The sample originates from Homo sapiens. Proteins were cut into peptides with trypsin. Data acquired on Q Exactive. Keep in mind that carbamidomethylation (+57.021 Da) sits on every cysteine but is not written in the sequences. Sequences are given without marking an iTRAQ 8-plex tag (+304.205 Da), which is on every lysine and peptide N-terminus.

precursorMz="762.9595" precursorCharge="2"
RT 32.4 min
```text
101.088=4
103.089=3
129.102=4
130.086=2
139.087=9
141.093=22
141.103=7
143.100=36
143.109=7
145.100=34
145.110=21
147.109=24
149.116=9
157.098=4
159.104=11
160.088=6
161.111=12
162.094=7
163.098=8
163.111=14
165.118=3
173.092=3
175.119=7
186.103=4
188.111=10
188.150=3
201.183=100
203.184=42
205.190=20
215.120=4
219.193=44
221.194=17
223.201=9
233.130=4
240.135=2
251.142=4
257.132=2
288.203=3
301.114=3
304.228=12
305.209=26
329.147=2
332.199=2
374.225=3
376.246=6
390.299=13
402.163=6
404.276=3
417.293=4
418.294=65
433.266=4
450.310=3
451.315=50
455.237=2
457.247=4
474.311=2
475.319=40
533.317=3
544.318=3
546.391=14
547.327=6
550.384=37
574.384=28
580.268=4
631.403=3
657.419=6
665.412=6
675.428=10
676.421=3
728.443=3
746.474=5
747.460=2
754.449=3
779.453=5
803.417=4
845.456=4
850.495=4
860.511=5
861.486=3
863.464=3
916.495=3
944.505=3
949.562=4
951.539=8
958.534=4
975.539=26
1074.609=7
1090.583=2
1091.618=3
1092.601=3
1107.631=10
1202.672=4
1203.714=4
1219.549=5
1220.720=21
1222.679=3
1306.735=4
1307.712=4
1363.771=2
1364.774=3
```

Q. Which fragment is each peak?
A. {"451.315": "y1 +K", "550.384": "y2 +V", "665.412": "y3 +D", "779.453": "y4 +N", "850.495": "y5 +A", "951.539": "y6 +T", "1107.631": "y8 +GV", "418.294": "b1 +L", "475.319": "b2 +G", "574.384": "b3 +V", "675.428": "b4 +T", "746.474": "b5 +A", "860.511": "b6 +N", "975.539": "b7 +D", "1074.609": "b8 +V", "657.419": "b4-H2O", "390.299": "a1", "546.391": "a3", "754.449": "parent-NH3++", "301.114": "AND internal", "329.147": "NDV internal", "402.163": "TAND internal", "305.209": "tag ion"}

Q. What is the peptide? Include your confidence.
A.
1. LGVTANDVK - almost certain, 99%

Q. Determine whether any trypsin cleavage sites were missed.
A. The peptide contains none.